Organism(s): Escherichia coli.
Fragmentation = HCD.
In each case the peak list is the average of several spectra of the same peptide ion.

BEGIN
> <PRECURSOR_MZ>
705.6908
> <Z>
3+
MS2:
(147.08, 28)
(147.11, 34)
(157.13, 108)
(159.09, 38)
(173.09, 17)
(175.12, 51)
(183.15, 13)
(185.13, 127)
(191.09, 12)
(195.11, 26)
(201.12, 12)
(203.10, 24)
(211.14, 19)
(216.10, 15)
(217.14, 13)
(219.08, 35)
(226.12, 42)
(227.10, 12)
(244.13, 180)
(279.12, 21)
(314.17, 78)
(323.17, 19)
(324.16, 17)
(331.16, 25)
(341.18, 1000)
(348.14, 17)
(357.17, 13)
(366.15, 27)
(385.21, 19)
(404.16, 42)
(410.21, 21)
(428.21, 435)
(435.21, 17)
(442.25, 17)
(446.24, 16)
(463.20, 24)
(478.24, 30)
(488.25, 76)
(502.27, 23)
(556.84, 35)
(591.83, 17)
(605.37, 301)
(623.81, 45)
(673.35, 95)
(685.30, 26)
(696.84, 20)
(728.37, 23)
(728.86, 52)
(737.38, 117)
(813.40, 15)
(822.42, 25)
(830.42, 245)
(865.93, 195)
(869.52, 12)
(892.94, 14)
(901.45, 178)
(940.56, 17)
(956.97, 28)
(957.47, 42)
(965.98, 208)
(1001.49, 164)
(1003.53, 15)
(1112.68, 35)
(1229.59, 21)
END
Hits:
* IAEAAWQVNESTENIGARR - 0.99
Mods: none | Formula: C89H143N29O31 | Calculated monoisotopic mass: 2114.0505 Da | Protein: ATP-dependent protease ATPase subunit HslU (hslU, P0A6H5) | Protein positions: 376-394
Annotation: 175.12 is y1, 1003.53 is y9, 502.27 is y9++, 623.81 is y11++, 673.35 is y12++, 737.38 is y13++, 830.42 is y14++, 865.93 is y15++, 901.45 is y16++, 965.98 is y17++, 1001.49 is y18++, 185.13 is b2, 314.17 is b3, 385.21 is b4, 442.25 is y4-NH3, 1229.59 is y11-NH3, 728.37 is y13-H2O++, 728.86 is y13-NH3++, 892.94 is y16-NH3++, 956.97 is y17-H2O++, 957.47 is y17-NH3++, 157.13 is a2, 357.17 is internal ENI, 159.09 is imm(W)